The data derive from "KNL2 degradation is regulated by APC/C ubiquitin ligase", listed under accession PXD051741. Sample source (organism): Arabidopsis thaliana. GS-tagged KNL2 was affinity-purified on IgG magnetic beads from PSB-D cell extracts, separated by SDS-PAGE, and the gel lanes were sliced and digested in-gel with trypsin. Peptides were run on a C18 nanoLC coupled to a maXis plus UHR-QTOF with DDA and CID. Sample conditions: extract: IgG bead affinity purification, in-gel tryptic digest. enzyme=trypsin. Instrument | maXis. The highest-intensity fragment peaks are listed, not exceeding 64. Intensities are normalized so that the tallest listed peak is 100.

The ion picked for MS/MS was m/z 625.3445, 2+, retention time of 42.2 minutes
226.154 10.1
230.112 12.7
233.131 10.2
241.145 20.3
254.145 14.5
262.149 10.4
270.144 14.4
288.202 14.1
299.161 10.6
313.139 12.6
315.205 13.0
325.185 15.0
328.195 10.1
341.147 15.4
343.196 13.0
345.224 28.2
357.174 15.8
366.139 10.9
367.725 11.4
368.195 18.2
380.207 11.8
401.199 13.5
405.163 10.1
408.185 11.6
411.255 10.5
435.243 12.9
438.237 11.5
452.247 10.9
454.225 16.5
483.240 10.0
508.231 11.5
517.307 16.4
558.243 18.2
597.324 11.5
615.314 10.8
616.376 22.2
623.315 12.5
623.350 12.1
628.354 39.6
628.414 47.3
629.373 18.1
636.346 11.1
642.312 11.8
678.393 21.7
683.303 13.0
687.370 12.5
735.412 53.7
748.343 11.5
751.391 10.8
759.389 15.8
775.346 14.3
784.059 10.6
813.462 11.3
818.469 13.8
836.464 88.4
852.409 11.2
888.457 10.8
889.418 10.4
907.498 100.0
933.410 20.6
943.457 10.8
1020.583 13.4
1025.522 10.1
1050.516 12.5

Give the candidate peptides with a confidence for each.
AASLATGYGLGLR
Est. probability: 99%

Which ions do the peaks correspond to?
* 907.498 = y9
* 836.464 = y8
* 735.412 = y7
* 345.224 = y3
* 678.393 = y6
* 325.185 = b4-H2O
* 288.202 = y2
* 1020.583 = y10
* 343.196 = b4
* 230.112 = b3
* 328.195 = y3-NH3